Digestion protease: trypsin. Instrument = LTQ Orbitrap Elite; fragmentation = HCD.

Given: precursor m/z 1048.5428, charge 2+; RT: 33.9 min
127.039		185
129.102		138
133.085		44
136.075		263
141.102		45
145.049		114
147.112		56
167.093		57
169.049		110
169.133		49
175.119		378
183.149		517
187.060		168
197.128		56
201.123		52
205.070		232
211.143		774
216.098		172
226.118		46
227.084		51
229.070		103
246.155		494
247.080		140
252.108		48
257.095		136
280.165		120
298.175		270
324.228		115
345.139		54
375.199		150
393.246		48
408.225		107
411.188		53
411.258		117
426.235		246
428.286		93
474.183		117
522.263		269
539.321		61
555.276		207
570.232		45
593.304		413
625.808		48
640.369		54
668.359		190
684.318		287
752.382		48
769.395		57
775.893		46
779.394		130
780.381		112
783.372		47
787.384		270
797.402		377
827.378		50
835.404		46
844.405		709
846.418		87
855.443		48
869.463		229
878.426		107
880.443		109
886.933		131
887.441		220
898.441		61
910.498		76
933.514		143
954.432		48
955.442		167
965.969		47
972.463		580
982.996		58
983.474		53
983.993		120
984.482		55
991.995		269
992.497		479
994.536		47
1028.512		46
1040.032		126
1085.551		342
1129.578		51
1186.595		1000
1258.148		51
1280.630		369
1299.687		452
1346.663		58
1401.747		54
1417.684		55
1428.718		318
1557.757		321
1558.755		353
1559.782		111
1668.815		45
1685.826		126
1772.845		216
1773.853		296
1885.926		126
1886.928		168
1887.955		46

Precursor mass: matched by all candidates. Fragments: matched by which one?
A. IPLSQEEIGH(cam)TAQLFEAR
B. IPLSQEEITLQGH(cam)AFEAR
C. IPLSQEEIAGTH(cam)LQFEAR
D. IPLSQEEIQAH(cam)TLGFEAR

B fits best. The counts of b and y ions that match are 22 for A, 27 for B, 21 for C and 21 for D.

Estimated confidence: 90%
Labelled peaks: [(175.12, "y1 +R"), (246.16, "y2 +A"), (375.20, "y3 +E"), (522.26, "y4 +F"), (593.30, "y5 +A"), (787.38, "y6 +H(cam)"), (844.41, "y7 +G"), (972.46, "y8 +Q"), (1085.55, "y9 +L"), (1186.60, "y10 +T"), (1299.69, "y11 +I"), (1428.72, "y12 +E"), (1557.76, "y13 +E"), (779.39, "y13^2"), (1685.83, "y14 +Q"), (1772.85, "y15 +S"), (886.93, "y15^2"), (1885.93, "y16 +L"), (992.00, "y17^2 +P"), (211.14, "b2 +IP"), (324.23, "b3 +L"), (411.26, "b4 +S"), (539.32, "b5 +Q"), (668.36, "b6 +E"), (797.40, "b7 +E"), (910.50, "b8 +I"), (752.38, "b13^2"), (827.38, "y7-NH3"), (955.44, "y8-NH3"), (1668.82, "y14-NH3"), (878.43, "y15-NH3^2"), (983.00, "y17-H2O^2"), (983.47, "y17-NH3^2"), (393.25, "b4-H2O"), (780.38, "b7-NH3"), (183.15, "a2"), (640.37, "a6"), (1040.03, "precursor-NH3^2"), (201.12, "internal LS"), (216.10, "internal SQ"), (252.11, "internal GH(cam)"), (280.17, "internal PLS-H2O"), (298.18, "internal PLS"), (345.14, "internal SQE"), (426.24, "internal PLSQ"), (474.18, "internal SQEE"), (555.28, "internal PLSQE"), (684.32, "internal PLSQEE"), (887.44, "y15^2 13C"), (992.50, "y17^2 13C"), (1558.76, "y13 13C"), (1773.85, "y15 13C"), (1886.93, "y16 13C")]